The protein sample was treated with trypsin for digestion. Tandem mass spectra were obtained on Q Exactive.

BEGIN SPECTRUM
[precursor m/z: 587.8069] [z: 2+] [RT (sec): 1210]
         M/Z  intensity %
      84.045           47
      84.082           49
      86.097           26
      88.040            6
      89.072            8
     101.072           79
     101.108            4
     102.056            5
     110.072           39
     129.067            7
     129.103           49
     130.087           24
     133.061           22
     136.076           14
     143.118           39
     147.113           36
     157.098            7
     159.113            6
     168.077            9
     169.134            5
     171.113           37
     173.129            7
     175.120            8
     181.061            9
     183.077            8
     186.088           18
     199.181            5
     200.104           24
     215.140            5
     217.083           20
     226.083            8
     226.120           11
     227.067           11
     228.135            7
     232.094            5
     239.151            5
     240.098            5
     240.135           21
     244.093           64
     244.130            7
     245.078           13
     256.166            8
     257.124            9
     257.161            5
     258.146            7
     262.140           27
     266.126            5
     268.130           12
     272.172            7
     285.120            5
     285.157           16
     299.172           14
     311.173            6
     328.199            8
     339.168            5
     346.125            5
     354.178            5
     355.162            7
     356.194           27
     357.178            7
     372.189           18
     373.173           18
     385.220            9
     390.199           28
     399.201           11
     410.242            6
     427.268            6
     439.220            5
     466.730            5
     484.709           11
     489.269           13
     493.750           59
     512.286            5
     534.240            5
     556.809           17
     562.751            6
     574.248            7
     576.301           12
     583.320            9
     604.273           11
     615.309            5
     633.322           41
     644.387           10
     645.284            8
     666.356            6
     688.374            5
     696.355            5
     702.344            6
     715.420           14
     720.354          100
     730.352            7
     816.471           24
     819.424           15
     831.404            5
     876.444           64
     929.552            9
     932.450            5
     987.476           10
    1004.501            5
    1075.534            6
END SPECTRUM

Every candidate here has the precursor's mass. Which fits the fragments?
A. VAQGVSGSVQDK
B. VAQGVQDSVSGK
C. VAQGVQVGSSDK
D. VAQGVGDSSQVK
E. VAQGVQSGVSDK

Option A. Compare the matched b and y ions: 14 for A, 10 for B, 11 for C, 10 for D and 11 for E.

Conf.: 99%
Labelled peaks:
147.11 → y(1)+
262.14 → y(2)+
390.20 → y(3)+
489.27 → y(4)+
576.30 → y(5)+
633.32 → y(6)+
720.35 → y(7)+
819.42 → y(8)+
876.44 → y(9)+
1004.50 → y(10)+
1075.53 → y(11)+
171.11 → b(2)+
299.17 → b(3)+
356.19 → b(4)+
129.10 → y(1)-H2O+
130.09 → y(1)-NH3+
244.13 → y(2)-H2O+
372.19 → y(3)-H2O+
373.17 → y(3)-NH3+
615.31 → y(6)-H2O+
702.34 → y(7)-H2O+
987.48 → y(10)-NH3+
493.75 → y(10)-H2O++
339.17 → b(4)-NH3+
143.12 → a(2)+
328.20 → a(4)+
232.09 → int SGS
257.12 → int AQG
285.16 → int QGV
84.05 → Q-NH3 immonium
84.08 → K-NH3 immonium
88.04 → D immonium
101.07 → Q immonium
101.11 → K immonium